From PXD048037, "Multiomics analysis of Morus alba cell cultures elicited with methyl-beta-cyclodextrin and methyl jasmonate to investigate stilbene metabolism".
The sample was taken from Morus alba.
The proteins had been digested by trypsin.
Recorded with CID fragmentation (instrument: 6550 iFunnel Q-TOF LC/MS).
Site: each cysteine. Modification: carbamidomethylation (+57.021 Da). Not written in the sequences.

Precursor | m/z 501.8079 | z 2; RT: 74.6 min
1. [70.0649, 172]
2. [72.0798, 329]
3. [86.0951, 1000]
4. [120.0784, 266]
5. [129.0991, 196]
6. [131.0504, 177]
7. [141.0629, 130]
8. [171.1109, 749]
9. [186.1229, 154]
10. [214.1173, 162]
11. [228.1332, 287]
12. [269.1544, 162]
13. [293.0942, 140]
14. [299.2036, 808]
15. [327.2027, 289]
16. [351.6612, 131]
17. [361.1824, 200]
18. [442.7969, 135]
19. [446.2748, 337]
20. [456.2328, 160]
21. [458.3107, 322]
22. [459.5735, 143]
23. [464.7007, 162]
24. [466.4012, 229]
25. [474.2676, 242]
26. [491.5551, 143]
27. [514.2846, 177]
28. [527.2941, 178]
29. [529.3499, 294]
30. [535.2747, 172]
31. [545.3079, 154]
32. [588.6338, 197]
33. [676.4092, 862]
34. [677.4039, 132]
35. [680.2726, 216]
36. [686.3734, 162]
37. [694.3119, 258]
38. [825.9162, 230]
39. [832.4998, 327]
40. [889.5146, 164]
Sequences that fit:
* LGGVFAGLLR: 99%
Molecular formula: C47H79N13O11 | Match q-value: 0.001 | Source protein: Uncharacterized protein (L484_027069, W9SQ30) | Position in protein: 62-71 | Precursor neutral mass: 1001.601 Da | Termini: one end was not made by the enzyme | Residues whose order the peaks leave open: G7-R10
Fragment ions: 72.0798 -> immonium V | 86.0951 -> immonium L/I | 120.0784 -> immonium F | 171.1109 -> b2 | 214.1173 -> internal-GGV | 228.1332 -> b3 | 299.2036 -> a4 | 327.2027 -> b4 | 361.1824 -> internal-GGVF | 446.2748 -> a5 | 458.3107 -> y4 | 474.2676 -> b5 | 527.2941 -> b6-H2O | 529.3499 -> y5 | 545.3079 -> b6 | 676.4092 -> y6 | 832.4998 -> y8 | 889.5146 -> y9